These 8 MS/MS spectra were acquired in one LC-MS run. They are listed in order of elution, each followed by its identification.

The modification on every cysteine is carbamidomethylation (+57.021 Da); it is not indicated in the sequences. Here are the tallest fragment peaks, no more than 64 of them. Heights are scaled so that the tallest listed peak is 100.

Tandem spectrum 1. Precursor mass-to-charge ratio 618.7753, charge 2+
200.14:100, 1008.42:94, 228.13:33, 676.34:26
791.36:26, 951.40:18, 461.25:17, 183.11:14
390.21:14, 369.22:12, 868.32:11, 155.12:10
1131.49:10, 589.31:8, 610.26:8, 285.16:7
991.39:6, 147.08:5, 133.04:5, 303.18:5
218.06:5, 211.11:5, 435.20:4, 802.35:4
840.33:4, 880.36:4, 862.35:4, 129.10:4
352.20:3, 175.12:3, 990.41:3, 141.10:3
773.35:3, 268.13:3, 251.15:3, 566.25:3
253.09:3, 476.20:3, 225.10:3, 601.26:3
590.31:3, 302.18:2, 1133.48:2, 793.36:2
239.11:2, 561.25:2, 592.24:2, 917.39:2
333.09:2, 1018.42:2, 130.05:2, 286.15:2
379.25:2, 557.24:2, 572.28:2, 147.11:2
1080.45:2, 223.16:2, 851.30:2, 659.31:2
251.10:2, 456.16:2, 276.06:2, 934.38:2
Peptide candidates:
1. RYDSCGEPPR (prob. 90%)
Precursor mass error: +0.6 ppm
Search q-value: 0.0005
From protein: Sushi domain-containing protein (LOC127362481, A0A8P4GD71)
Explained peaks:
133.04	C(cam) immonium
175.12	y1
352.20	y3-17
369.22	y3
435.20	b3
610.26	precursor-17^2
802.35	y7
840.33	a7
851.30	b7-17
868.32	b7
917.39	y8
1080.45	y9

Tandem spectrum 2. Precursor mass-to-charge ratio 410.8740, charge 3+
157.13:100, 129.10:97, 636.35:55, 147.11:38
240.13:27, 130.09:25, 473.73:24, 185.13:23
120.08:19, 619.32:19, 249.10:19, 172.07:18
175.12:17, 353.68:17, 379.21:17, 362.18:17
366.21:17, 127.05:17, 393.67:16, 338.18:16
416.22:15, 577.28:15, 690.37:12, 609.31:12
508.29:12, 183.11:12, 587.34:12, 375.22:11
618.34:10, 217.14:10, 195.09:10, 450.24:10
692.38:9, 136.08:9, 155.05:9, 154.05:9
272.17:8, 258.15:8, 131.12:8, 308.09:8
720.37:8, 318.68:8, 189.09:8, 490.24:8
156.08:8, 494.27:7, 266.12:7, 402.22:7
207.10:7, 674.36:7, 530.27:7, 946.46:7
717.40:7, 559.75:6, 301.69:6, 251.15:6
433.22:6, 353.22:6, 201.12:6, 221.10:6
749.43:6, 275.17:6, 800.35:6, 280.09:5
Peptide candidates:
1. GNIDNDDRIAK (prob. 99%)
Precursor mass error: +0.1 ppm
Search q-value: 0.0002
From protein: NTR domain-containing protein (A0A8C4F0G1)
Explained peaks:
129.10	y1-18
130.09	y1-17
147.11	y1
155.05	b2-17
172.07	b2
201.12	y2-17
301.69	y5^2
416.22	y7^2
473.73	y8^2
530.27	y9^2
717.40	y6
946.46	y8

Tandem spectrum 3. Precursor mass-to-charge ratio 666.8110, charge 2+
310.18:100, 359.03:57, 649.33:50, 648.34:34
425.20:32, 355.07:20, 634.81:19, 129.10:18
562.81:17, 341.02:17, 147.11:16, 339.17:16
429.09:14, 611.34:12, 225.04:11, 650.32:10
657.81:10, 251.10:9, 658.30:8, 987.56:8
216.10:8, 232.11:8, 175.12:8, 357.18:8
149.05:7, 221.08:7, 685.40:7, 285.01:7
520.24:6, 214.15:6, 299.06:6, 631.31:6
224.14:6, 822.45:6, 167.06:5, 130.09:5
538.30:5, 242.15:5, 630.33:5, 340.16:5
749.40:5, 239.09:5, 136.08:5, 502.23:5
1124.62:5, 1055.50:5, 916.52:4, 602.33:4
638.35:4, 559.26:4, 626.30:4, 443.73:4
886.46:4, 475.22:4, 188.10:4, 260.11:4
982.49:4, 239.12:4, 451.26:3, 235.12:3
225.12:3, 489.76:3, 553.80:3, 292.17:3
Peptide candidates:
1. NTACHGM(+15.99)LASVR (prob. 90%)
Precursor mass error: +0.0 ppm
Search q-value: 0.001
From protein: Apolipoprotein M (apom, A0A8C4ENL3)
Explained peaks:
175.12	y1
188.10	a2
216.10	b2
443.73	y8^2
559.26	y10^2
634.81	precursor-64^2
657.81	precursor-18^2
658.30	precursor-17^2
685.40	y7-64
749.40	y7
822.45	y8-64
886.46	y8
982.49	y9-64

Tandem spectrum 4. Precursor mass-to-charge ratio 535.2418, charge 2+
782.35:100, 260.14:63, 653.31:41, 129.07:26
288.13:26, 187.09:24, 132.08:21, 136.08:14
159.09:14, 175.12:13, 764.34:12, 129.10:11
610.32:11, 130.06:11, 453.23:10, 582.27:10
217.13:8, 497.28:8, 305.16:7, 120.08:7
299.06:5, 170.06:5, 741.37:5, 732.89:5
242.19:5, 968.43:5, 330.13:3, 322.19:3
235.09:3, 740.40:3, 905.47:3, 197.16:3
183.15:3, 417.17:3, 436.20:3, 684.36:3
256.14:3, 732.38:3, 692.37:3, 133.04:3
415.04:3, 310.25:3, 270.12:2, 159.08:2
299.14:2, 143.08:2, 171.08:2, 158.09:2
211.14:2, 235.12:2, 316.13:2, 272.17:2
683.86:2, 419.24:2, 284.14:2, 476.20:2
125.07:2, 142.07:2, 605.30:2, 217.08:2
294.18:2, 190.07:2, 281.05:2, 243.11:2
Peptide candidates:
1. TWEAEMFR (prob. 99%)
Precursor mass error: -0.8 ppm
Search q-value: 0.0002
From protein: Hephaestin (cp, A0A8C4EIT7)
Explained peaks:
120.08	F immonium
158.09	y1-17
159.09	W immonium
175.12	y1
260.14	a2
270.12	b2-18
288.13	b2
305.16	y2-17
316.13	WE internal
322.19	y2
330.13	EAE internal
417.17	b3
436.20	y3-17
453.23	y3
476.20	y7-17^2
582.27	y4
653.31	y5
764.34	y6-18
782.35	y6
968.43	y7

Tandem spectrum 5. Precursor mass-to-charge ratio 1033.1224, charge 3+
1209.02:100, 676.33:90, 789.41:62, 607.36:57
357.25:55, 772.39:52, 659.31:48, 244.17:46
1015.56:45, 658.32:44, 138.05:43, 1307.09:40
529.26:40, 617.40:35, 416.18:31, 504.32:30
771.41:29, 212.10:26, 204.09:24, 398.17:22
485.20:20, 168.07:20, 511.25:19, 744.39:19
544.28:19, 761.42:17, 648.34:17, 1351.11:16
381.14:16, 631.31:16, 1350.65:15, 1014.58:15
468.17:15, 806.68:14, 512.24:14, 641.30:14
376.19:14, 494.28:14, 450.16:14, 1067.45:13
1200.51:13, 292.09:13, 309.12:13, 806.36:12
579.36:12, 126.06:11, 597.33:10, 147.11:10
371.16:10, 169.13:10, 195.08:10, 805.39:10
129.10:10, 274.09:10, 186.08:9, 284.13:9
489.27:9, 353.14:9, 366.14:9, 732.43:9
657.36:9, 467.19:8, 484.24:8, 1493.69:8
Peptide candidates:
1. NPDASPVPWCYTTDTEVERENCEISK (prob. 90%)
Precursor mass error: +0.4 ppm
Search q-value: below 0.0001
From protein: Macrophage stimulating 1 (mst1, A0A8P4K5J9)
Explained peaks:
129.10	y1-18
147.11	y1
195.08	b2-17
212.10	b2
309.12	b3-18
371.16	PDAS internal
381.14	b4-17
398.17	b4
467.19	b5-18
468.17	b5-17
485.20	b5
1067.45	y17^2
1200.51	y19-17^2
1209.02	y19^2
1307.09	y21^2
1493.69	y12

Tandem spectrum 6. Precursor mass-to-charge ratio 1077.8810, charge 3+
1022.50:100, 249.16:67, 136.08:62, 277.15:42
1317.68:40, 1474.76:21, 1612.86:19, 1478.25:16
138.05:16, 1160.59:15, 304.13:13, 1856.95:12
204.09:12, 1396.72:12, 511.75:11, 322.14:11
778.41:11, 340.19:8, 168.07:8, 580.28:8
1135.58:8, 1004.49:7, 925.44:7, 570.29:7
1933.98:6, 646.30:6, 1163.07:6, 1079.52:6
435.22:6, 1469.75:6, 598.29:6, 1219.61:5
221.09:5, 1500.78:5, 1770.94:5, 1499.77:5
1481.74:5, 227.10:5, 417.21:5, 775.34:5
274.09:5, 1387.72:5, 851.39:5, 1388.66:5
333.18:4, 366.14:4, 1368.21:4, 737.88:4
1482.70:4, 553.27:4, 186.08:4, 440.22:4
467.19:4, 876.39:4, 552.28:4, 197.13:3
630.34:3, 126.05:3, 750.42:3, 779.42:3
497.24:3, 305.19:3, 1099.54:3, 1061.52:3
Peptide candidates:
1. YLYGTPVITTEHPEGVPEIIPPCYKETK (prob. 90%)
Precursor mass error: +0.1 ppm
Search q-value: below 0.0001
From protein: Alpha-2-macroglobulin (LOC127362165, A0A8P4G730)
Explained peaks:
136.08	Y immonium
197.13	PV internal
221.09	YG internal
227.10	PE internal
249.16	a2
277.15	b2
304.13	YGT-18 internal
322.14	YGT internal
340.19	PEI internal
435.22	LYGT internal
440.22	b3
497.24	b4
511.75	y8^2
570.29	a5
580.28	b5-18
598.29	b5
646.30	PPCYK internal
737.88	y12^2
775.34	PPCYKE internal
778.41	y13-18^2
925.44	y7
1004.49	y8-18
1022.50	y8
1135.58	y9
1163.07	y20^2
1219.61	y21^2
1317.68	y23^2
1368.21	y24^2
1396.72	y25^2
1474.76	y12
1478.25	y26^2
1856.95	y16

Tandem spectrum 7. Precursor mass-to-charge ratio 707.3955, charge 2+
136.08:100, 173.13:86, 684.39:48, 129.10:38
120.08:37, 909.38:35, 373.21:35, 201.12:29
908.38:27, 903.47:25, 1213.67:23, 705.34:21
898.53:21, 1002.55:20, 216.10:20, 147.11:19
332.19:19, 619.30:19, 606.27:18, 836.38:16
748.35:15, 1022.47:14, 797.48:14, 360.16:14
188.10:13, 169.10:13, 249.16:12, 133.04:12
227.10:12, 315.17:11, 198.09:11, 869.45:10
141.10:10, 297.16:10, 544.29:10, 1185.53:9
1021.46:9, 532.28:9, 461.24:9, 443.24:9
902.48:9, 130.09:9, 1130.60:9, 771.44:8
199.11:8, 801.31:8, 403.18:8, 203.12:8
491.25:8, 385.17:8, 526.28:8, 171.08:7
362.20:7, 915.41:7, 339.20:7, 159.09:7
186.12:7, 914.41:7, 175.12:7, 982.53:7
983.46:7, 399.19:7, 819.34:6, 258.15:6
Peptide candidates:
1. SISDLTLPTLPEK (prob. 99%)
Precursor mass error: +0.1 ppm
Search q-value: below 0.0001
From protein: Apolipoprotein Ba (apoba, A0A8C4DSJ0)
Explained peaks:
129.10	y1-18
130.09	y1-17
147.11	y1
173.13	a2
201.12	b2
258.15	y2-18
373.21	y3
385.17	b4-18
403.18	b4
684.39	y6
797.48	y7
898.53	y8
1213.67	y11

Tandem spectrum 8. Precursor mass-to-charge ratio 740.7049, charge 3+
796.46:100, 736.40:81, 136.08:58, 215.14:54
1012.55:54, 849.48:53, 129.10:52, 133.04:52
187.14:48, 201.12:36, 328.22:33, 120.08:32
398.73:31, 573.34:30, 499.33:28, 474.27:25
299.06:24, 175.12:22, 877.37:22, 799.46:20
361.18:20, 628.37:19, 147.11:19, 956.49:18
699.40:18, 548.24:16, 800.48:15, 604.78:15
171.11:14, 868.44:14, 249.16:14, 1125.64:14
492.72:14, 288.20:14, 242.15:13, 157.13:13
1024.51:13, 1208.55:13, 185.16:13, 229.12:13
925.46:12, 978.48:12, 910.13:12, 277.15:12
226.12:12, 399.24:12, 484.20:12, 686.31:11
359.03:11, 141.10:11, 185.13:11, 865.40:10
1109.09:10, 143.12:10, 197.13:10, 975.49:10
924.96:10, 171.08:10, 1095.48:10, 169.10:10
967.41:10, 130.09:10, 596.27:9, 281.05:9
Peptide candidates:
1. DIKHDDQDQLYLYVLGER (prob. 99%)
Precursor mass error: +3.2 ppm
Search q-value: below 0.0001
From protein: Complement C3 (LOC127354389, A0A8C4HN87)
Explained peaks:
136.08	Y immonium
175.12	y1
201.12	a2
229.12	b2
361.18	y3
474.27	y4
484.20	b8^2
548.24	b9^2
573.34	y5
596.27	b10-17^2
604.78	b10^2
686.31	b11^2
736.40	y6
849.48	y7
865.40	b14-17^2
967.41	b8
1012.55	y8
1095.48	b9
1125.64	y9
1208.55	b10

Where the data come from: The specimen is from Dicentrarchus labrax. The study characterises the serum proteome of European sea bass by shotgun proteomics and compares serum from fish vaccinated against red-spotted grouper nervous necrosis nodavirus (RGNNV) with serum from unvaccinated fish. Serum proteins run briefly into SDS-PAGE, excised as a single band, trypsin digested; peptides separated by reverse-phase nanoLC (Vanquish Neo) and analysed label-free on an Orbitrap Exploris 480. Experimental condition: material: blood serum. Proteolytic enzyme: trypsin. The instrument in this experiment was Orbitrap Exploris 480.